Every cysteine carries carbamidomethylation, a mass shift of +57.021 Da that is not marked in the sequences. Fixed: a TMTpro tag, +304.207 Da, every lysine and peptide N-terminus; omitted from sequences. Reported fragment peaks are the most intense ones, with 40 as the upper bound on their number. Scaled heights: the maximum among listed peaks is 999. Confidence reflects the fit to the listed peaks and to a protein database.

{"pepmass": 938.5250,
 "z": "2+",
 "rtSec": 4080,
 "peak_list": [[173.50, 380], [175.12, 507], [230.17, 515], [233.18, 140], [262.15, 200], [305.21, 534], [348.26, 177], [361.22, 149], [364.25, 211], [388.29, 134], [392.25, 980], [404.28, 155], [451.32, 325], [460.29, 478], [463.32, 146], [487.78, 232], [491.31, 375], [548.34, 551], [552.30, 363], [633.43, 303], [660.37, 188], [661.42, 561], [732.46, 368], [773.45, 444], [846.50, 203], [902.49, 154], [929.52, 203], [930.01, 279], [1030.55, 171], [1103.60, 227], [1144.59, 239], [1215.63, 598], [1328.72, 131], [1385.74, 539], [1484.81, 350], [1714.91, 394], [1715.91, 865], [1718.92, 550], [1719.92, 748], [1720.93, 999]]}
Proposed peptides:
1. SVGIANQELAEVVSR (confidence 0.50)
2. SVGLANQELAEVVSR (confidence 0.50)
Leucine and isoleucine cannot be told apart here.
Observed mass: 1875.035 Da
Fragment assignments (best match):
175.12  y1+
262.15  y2+
361.22  y3+
460.29  y4+
660.37  y6+
773.45  y7+
902.49  y8+
1030.55  y9+
1144.59  y10+
1215.63  y11+
1328.72  y12+
1385.74  y13+
1484.81  y14+
392.25  b1+
491.31  b2+
548.34  b3+
661.42  b4+
732.46  b5+
846.50  b6+
1103.60  b8+
364.25  a1+
463.32  a2+
633.43  a4+
929.52  parent-H2O++
930.01  parent-NH3++
305.21  whole tag

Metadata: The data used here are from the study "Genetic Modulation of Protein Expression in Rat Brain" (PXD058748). Organism(s): Rattus norvegicus. Recorded for this sample: material: whole brain. The proteins had been digested by trypsin. Fragment spectra were generated by HCD and measured on Orbitrap Fusion.